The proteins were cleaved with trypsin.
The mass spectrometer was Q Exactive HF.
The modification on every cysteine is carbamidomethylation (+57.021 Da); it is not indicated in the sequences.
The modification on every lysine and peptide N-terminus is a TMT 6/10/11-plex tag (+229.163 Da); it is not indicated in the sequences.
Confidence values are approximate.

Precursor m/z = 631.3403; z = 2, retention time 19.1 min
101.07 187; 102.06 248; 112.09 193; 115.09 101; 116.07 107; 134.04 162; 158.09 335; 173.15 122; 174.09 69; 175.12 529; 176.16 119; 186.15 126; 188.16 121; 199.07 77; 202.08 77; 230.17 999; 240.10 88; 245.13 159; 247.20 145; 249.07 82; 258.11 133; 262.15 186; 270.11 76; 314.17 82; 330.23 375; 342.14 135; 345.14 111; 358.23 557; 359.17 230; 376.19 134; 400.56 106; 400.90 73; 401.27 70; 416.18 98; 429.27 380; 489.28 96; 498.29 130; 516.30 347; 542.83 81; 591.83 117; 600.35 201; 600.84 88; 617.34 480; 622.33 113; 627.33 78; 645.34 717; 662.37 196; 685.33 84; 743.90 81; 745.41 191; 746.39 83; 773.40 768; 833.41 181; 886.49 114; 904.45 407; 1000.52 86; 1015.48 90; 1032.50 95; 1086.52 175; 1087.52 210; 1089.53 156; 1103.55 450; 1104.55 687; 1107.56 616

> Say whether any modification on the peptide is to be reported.
Negative.

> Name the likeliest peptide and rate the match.
QASEQLNSR [0.99]

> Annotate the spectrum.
{"175.12": "y1", "262.15": "y2", "376.19": "y3", "489.28": "y4", "617.34": "y5", "746.39": "y6", "833.41": "y7", "904.45": "y8", "358.23": "b1", "429.27": "b2", "516.30": "b3", "645.34": "b4", "773.40": "b5", "1000.52": "b7", "158.09": "y1-NH3", "245.13": "y2-NH3", "359.17": "y3-NH3", "498.29": "b3-H2O", "627.33": "b4-H2O", "330.23": "a1", "401.27": "a2", "745.41": "a5", "622.33": "prec-H2O 2+", "174.09": "int. NS-CO", "202.08": "int. NS", "240.10": "int. EQ-H2O", "258.11": "int. EQ", "345.14": "int. SEQ", "416.18": "int. ASEQ", "101.07": "imm(Q)", "102.06": "imm(E)", "112.09": "imm(R-NH3)", "230.17": "whole tag"}

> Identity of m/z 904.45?
m/z 904.45 is y8: the last 8 residues (ASEQLNSR), charge 1+.